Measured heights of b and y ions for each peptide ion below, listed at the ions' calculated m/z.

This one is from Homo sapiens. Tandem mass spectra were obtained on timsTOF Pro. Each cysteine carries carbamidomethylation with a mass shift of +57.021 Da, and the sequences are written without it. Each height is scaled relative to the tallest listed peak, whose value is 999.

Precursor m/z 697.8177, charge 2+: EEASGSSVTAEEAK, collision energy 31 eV
218.150: 228 y2
259.092: 108 b2
330.130: 225 b3
347.193: 172 y3
417.162: 427 b4
474.183: 194 b5
476.235: 398 y4
547.272: 341 y5
561.215: 142 b6
648.247: 167 b7
648.320: 999 y6
747.316: 127 b8
747.388: 239 y7
834.420: 554 y8
848.363: 72 b9
919.400: 197 b10
921.452: 573 y9
978.474: 575 y10
1048.443: 49 b11
1065.506: 465 y11
1136.543: 517 y12
1177.485: 49 b12
1248.523: 127 b13
1265.586: 59 y13

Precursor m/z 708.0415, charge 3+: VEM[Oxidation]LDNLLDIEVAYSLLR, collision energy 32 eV
288.203: 967 y2
488.319: 983 y4
489.238: 519 b4
532.311: 791 y9++
604.265: 743 b5
651.382: 999 y5
718.308: 559 b6
722.420: 536 y6
821.488: 344 y7
831.392: 480 b7
950.531: 703 y8
1059.503: 583 b9
1063.615: 519 y9
1172.587: 543 b10
1178.642: 200 y10

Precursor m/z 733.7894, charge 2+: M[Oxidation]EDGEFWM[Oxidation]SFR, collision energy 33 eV
322.187: 959 y2
392.112: 926 b3
409.219: 999 y3
556.255: 666 y4
742.334: 414 y5
889.403: 503 y6
1075.467: 666 y8

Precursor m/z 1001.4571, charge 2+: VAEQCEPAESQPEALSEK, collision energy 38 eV
476.271: 999 y4
717.287: 767 b6
773.404: 575 y7
988.495: 777 y9
1229.510: 596 b11

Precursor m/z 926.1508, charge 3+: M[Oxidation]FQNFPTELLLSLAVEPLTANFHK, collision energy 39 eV
295.111: 884 b2
423.170: 436 b3
464.256: 999 y8++
537.213: 951 b4
545.283: 515 y4
578.311: 666 y10++
616.320: 400 y5
670.372: 490 y12++
684.281: 448 b5
713.888: 515 y13++
717.368: 121 y6
826.972: 115 y15++
830.452: 388 y7
927.505: 781 y8
1011.424: 775 b8
1047.086: 751 y19++
1056.547: 345 y9
1120.620: 472 y20++
1124.508: 466 b9
1155.616: 363 y10
1177.641: 630 y21++
1226.653: 115 y11
1237.592: 176 b10
1241.671: 460 y22++
1339.737: 260 y12
1426.769: 115 y13

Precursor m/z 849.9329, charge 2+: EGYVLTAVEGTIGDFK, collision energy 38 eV
294.181: 393 y2
350.135: 728 b3
409.208: 477 y3
449.203: 999 b4
466.230: 516 y4
562.287: 741 b5
663.335: 561 b6
680.361: 380 y6
734.372: 509 b7
737.383: 586 y7
833.440: 348 b8
866.425: 477 y8
965.494: 941 y9
1019.504: 290 b10
1036.531: 490 y10
1137.579: 361 y11
1250.663: 503 y12
1405.685: 509 b14

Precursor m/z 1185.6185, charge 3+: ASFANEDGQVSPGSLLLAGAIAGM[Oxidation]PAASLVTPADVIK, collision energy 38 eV
491.225: 56 b5
557.329: 125 y11++
642.382: 568 y6
735.294: 306 b7
743.403: 293 y15++
743.430: 487 y7
778.921: 137 y16++
792.316: 999 b8
842.498: 312 y8
955.582: 568 y9
1019.443: 187 b10
1042.614: 350 y10
1225.190: 381 y26++
1281.741: 262 y13
1318.241: 549 y28++
1428.777: 212 y14

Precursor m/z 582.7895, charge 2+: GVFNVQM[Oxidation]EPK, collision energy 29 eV
244.166: 612 y2
304.166: 436 b3
517.277: 269 b5
520.244: 502 y4
645.336: 321 b6
648.302: 511 y5
747.371: 999 y6
861.413: 273 y7
1008.482: 326 y8

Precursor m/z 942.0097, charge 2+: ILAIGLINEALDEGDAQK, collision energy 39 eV
227.175: 197 b2
275.171: 179 y2
298.213: 999 b3
346.208: 619 y3
411.297: 94 b4
461.235: 133 y4
468.318: 430 b5
518.257: 249 y5
581.402: 290 b6
647.299: 115 y6
694.486: 285 b7
762.326: 346 y7
808.529: 82 b8
875.411: 370 y8
937.572: 107 b9
946.448: 273 y9
1008.609: 119 b10
1075.490: 159 y10
1121.693: 223 b11
1189.533: 221 y11
1236.720: 18 b12
1302.617: 143 y12
1365.762: 42 b13
1415.701: 115 y13
1472.723: 97 y14

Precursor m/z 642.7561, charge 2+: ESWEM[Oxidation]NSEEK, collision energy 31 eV
276.155: 464 y2
403.161: 185 b3
405.198: 471 y3
492.230: 336 y4
532.204: 360 b4
606.273: 471 y5
679.239: 397 b5
753.308: 834 y6
793.282: 316 b6
880.314: 303 b7
882.351: 999 y7
1068.430: 377 y8
1138.399: 161 b9
1155.462: 323 y9

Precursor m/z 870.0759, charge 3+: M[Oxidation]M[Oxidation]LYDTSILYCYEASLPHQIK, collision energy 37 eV
408.162: 586 b3
622.367: 999 y5
822.483: 449 y7
893.520: 403 y8
911.464: 596 y15++
987.416: 92 b8
1157.575: 586 y19++

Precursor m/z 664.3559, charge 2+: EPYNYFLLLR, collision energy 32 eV
288.203: 601 y2
401.287: 683 y3
514.371: 759 y4
661.440: 954 y5
824.503: 999 y6
938.546: 188 y7
1101.609: 443 y8